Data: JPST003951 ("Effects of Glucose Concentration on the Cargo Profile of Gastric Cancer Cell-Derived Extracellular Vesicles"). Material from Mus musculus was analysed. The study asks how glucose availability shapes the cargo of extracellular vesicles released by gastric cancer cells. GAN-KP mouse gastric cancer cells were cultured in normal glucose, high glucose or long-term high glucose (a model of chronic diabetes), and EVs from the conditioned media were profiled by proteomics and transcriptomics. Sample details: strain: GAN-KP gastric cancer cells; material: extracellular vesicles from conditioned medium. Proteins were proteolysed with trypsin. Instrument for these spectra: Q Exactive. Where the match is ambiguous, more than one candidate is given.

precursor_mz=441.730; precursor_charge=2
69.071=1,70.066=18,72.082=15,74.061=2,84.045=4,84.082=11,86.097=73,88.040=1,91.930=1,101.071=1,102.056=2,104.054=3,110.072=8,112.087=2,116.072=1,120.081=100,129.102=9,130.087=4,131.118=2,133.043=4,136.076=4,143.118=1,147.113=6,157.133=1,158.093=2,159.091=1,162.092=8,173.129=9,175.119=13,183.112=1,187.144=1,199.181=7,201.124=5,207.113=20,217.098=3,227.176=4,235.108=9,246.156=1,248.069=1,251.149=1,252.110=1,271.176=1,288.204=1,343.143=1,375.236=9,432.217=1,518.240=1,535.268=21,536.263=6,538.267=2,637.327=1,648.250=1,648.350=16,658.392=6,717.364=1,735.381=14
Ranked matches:
* FSLC[+57.0215]SIR (confidence 99%)
Chemical formula: C38H63N11O11S; Calculated monoisotopic mass: 881.4429 Da; Matched intensity: 68%; Bond coverage: 6 of 6
Interpreted peaks:
69.071=1 = unknown,70.066=18 = unknown,72.082=15 = unknown,74.061=2 = unknown,84.045=4 = unknown,84.082=11 = unknown,86.097=73 = Imm-L/I,88.040=1 = unknown,91.930=1 = unknown,101.071=1 = unknown,102.056=2 = unknown,104.054=3 = unknown,110.072=8 = unknown,112.087=2 = Imm-R-NH3,116.072=1 = unknown,120.081=100 = Imm-F,129.102=9 = unknown,130.087=4 = unknown,131.118=2 = unknown,133.043=4 = Imm-C(cam),136.076=4 = unknown,143.118=1 = unknown,147.113=6 = unknown,157.133=1 = unknown,158.093=2 = y_1-NH3+,159.091=1 = unknown,162.092=8 = unknown,173.129=9 = SL-CO internal,175.119=13 = y_1+,183.112=1 = SL-H2O internal,187.144=1 = unknown,199.181=7 = unknown,201.124=5 = SL internal,207.113=20 = a_2+,217.098=3 = b_2-H2O+,227.176=4 = unknown,235.108=9 = b_2+,246.156=1 = unknown,248.069=1 = C[+57.0215]S internal,251.149=1 = unknown,252.110=1 = unknown,271.176=1 = y_2-NH3+,288.204=1 = y_2+,343.143=1 = unknown,375.236=9 = y_3+,432.217=1 = unknown,518.240=1 = y_4-NH3+,535.268=21 = y_4+,536.263=6 = unknown,538.267=2 = unknown,637.327=1 = unknown,648.250=1 = unknown,648.350=16 = y_5+,658.392=6 = unknown,717.364=1 = unknown,735.381=14 = y_6+